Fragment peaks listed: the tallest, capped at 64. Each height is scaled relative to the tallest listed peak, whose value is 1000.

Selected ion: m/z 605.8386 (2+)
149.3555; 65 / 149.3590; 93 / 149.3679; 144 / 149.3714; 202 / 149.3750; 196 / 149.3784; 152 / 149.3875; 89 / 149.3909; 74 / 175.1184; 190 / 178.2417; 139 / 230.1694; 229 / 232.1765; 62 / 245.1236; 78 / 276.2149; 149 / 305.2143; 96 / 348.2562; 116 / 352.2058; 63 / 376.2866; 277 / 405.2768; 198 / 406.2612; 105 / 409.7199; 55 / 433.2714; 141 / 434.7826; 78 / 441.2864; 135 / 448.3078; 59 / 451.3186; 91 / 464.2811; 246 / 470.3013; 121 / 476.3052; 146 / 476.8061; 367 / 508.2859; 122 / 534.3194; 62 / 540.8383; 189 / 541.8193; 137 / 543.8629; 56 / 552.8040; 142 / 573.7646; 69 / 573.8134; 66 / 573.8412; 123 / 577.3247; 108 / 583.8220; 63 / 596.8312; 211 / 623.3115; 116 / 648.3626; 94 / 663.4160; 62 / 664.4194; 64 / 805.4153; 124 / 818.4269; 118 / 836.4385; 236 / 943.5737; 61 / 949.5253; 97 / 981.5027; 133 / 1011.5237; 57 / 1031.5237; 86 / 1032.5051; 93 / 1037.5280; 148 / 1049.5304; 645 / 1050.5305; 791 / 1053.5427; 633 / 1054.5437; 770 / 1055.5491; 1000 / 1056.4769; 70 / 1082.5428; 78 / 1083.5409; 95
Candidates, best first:
1) (tmtpro)-TQNTSLSR (strong, 90%)
Modifications: a TMTpro tag on the N-terminus
Formula: C43[13C]7H88N14[15N]2O18
Matched intensity: 13%
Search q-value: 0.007
Source protein: Acyl-CoA dehydrogenase family member 11 (ACAD11, Q709F0)
Protein positions: 556-563
Precursor neutral mass: 1209.663 Da
Ion assignments:
175.1184  y1
805.4153  y7
406.2612  b1
534.3194  b2
648.3626  b3
836.4385  b5
949.5253  b6
245.1236  y2-NH3
818.4269  b5-H2O
596.8312  parent-H2O(2+)
305.2143  tag ion

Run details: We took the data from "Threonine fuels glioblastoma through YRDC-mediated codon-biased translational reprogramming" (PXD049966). This sample is of Homo sapiens origin. The sample: strain: GSC456; material: glioblastoma stem cells; health: glioblastoma; fraction: 04. The peptides result from digestion with trypsin. Instrument: Orbitrap Fusion Lumos, HCD.